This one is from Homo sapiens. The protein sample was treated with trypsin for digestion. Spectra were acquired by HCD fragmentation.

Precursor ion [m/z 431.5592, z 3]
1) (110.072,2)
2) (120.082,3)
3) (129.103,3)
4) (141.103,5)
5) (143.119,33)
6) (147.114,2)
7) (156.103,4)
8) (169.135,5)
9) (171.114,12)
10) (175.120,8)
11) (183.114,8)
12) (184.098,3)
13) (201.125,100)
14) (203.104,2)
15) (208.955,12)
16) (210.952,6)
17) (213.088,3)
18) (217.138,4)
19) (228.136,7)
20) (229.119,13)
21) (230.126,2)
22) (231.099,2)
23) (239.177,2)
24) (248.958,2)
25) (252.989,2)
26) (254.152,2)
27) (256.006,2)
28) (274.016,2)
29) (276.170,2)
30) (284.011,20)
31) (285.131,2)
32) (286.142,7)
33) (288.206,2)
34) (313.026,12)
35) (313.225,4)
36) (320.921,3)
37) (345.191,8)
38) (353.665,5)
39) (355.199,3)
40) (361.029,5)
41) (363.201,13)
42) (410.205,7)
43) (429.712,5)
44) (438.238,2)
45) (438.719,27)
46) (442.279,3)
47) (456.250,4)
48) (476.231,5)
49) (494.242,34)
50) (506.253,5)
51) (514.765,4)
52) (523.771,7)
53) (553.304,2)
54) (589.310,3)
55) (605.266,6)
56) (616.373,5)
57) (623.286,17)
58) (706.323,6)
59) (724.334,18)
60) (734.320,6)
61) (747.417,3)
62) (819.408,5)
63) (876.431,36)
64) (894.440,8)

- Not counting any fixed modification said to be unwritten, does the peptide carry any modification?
  No, none.

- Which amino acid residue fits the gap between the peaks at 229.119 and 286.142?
  The peaks are 57.023 apart, matching glycine (G) with residue mass 57.021.

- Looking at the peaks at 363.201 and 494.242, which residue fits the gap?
  For a gap of 131.041, the match is methionine (M), with residue mass 131.040.

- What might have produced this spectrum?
  DLGLGLTEMSTR (confident, 99%)

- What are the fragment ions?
  143.119 [internal LG-CO], 171.114 [internal LG], 175.120 [y1], 201.125 [a2], 203.104 [internal TE-CO], 213.088 [internal TE-H2O], 228.136 [internal GLG], 229.119 [b2], 231.099 [internal TE], 276.170 [y2], 286.142 [b3], 345.191 [y3-H2O], 353.665 [y6-H2O^2], 363.201 [y3], 410.205 [y7-H2O^2], 438.238 [b5-H2O], 438.719 [y8-H2O^2], 456.250 [b5], 476.231 [y4-H2O], 494.242 [y4], 523.771 [y10-H2O^2], 623.286 [y5], 706.323 [y6-H2O], 724.334 [y6], 819.408 [y7-H2O], 876.431 [y8-H2O], 894.440 [y8]

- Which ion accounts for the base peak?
  The peak at m/z 201.125 belongs to a2, i.e. the first 2 residues (DL), charge 1+, minus CO.

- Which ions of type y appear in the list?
  y1, y2, y3, y4, y5, y6 and y8.